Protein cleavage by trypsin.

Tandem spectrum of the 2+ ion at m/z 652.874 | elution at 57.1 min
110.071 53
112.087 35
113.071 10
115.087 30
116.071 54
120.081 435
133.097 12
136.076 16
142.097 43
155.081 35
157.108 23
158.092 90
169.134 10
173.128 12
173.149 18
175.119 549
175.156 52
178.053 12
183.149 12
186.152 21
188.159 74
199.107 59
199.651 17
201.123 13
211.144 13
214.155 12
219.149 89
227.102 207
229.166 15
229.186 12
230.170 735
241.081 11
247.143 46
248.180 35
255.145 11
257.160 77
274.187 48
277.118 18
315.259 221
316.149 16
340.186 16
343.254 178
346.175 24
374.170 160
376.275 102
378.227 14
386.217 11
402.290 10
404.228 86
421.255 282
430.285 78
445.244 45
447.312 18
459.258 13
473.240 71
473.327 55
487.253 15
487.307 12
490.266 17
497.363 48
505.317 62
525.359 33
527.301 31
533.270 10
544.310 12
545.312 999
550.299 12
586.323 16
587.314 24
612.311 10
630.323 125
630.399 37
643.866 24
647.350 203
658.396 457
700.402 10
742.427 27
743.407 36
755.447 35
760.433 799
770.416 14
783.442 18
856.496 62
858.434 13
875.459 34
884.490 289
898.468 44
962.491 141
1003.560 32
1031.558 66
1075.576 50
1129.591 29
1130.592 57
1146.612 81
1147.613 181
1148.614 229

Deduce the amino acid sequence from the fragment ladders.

With a charge of 2+, the precursor at m/z 652.874 amounts to 1303.733 Da as a neutral molecule.

y ladder, starting at 19.018 for water plus a proton, read from the C-terminus:
y1 175.119: +156.101 = R
y2 274.187: +99.068 = V
y3 421.255: +147.068 = F
y4 550.299: +129.044 = E
y5 647.350: +97.051 = P
y6 760.433: +113.083 = L/I
y7 875.459: +115.026 = D
y8 962.491: +87.032 = S
Whole peptide (MH+) minus the last y ion: 342.25 = L/I with the terminal +229.16

b series, read from the N-terminus, beginning at a proton (1.007):
b1 343.254: +342.247 = L/I with the terminal +229.16
b2 430.285: +87.031 = S
b3 545.312: +115.027 = D
b4 658.396: +113.084 = L/I
b5 755.447: +97.051 = P
b6 884.490: +129.043 = E
b7 1031.558: +147.068 = F
Last b ion to whole peptide (MH+, less water): 255.17 = a gap (could be R + V, in either order)

Peptide matched to the spectrum: [+229.1629]-ISDIPEFVR, computed mass 1303.734 Da. The ladders do not distinguish L from I.

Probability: 99%
Peak labels: 112.087 = immonium R-NH3, 120.081 = immonium F, 157.108 = y(1)-H2O, 158.092 = y(1)-NH3, 175.119 = y(1), 183.149 = IP-CO internal, 199.107 = PE-CO internal, 211.144 = IP internal, 219.149 = FV-CO internal, 227.102 = PE internal, 230.170 = cleaved tag, 247.143 = FV internal, 257.160 = y(2)-NH3, 274.187 = y(2), 277.118 = EF internal, 315.259 = a(1), 316.149 = SDI internal, 340.186 = IPE internal, 343.254 = b(1), 374.170 = PEF internal, 402.290 = a(2), 404.228 = y(3)-NH3, 421.255 = y(3), 430.285 = b(2), 473.240 = y(8)-NH3^2+, 487.253 = IPEF internal, 527.301 = b(3)-H2O, 533.270 = y(4)-NH3, 545.312 = b(3), 550.299 = y(4), 630.323 = y(5)-NH3, 630.399 = a(4), 643.866 = precursor-H2O^2+, 647.350 = y(5), 658.396 = b(4), 742.427 = y(6)-H2O, 743.407 = y(6)-NH3, 755.447 = b(5), 760.433 = y(6), 856.496 = a(6), 858.434 = y(7)-NH3, 875.459 = y(7), 884.490 = b(6), 962.491 = y(8), 1003.560 = a(7), 1031.558 = b(7)